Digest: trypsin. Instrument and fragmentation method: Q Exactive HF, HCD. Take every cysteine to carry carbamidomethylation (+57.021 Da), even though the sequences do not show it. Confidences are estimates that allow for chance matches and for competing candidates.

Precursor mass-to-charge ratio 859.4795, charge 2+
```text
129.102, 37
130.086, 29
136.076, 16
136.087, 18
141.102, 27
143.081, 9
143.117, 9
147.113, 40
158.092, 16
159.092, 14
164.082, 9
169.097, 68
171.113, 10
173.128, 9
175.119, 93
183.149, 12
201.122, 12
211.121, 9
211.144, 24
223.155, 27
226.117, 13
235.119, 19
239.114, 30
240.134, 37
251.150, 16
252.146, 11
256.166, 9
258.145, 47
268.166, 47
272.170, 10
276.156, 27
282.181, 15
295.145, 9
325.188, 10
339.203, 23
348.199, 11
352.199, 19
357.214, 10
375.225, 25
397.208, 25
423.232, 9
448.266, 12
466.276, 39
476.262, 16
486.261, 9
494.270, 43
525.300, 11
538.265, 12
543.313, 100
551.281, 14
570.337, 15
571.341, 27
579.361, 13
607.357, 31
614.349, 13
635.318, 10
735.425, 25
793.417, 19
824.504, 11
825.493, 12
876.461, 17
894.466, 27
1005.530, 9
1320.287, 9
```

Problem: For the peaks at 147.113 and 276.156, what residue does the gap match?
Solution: gap=129.043; residue=glutamate (E); residue mass=129.043

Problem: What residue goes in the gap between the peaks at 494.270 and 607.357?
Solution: It works out to 113.087, which fits leucine or isoleucine (L/I) (residue mass 113.084).

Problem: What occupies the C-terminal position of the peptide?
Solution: Lysine (K).

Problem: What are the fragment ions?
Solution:
  147.113 y1 +K
  276.156 y2 +E
  375.225 y3 +V
  543.313 y5 +PA
  614.349 y6 +A
  143.081 b2 +AA
  256.166 b3 +L
  357.214 b4 +T
  494.270 b5 +H
  607.357 b6 +I
  793.417 b8 +AD
  397.208 b8²⁺
  894.466 b9 +T
  129.102 y1-H2O
  130.086 y1-NH3
  258.145 y2-H2O
  525.300 y5-H2O
  339.203 b4-H2O
  476.262 b5-H2O
  876.461 b9-H2O
  466.276 a5
  579.361 a6
  240.134 APA internal
  268.166 PAV internal
  282.181 PLA internal
  352.199 LTH internal
  423.232 ALTH internal

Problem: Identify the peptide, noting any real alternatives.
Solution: AALTHIADTPLAPAVEK, 0.99